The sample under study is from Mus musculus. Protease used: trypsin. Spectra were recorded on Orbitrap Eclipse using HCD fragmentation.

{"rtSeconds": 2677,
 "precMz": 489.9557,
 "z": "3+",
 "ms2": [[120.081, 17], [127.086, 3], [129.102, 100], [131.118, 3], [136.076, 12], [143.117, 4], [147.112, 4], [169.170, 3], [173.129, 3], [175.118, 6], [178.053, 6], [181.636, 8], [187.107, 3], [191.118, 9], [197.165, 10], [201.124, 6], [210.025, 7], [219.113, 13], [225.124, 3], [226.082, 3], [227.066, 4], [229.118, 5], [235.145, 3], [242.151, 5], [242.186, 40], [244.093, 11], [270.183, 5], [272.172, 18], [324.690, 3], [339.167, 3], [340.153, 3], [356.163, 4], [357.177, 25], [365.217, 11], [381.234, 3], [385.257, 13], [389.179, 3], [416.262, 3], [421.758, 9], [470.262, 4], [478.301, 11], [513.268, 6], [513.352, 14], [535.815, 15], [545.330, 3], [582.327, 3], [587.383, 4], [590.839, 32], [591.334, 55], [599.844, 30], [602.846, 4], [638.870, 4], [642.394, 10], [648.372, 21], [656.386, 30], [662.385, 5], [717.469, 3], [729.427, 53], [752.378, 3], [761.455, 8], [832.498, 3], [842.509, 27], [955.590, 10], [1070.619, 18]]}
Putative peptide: (+57.02)-VLQDLLSEKLPR (prob. 80%)
Neutral mass: 1466.845 Da
Interpreted peaks:
a1	129.102
y10-NH3²⁺	591.334
y6	729.427
a2	242.186
y10-H2O²⁺	590.839
y10²⁺	599.844
y11²⁺	656.386
y7	842.509
internal LQD	357.177
y9	1070.619
y2	272.172
y9²⁺	535.815
y4	513.352
y3	385.257
y8²⁺	478.301
internal QD	244.093
y6²⁺	365.217
y5	642.394
y8	955.590
y7²⁺	421.758
internal LS	201.124
y1	175.118
b4	513.268
internal LQ	242.151
b2	270.183
internal DL	229.118
internal LQDL	470.262
internal LS-CO	173.129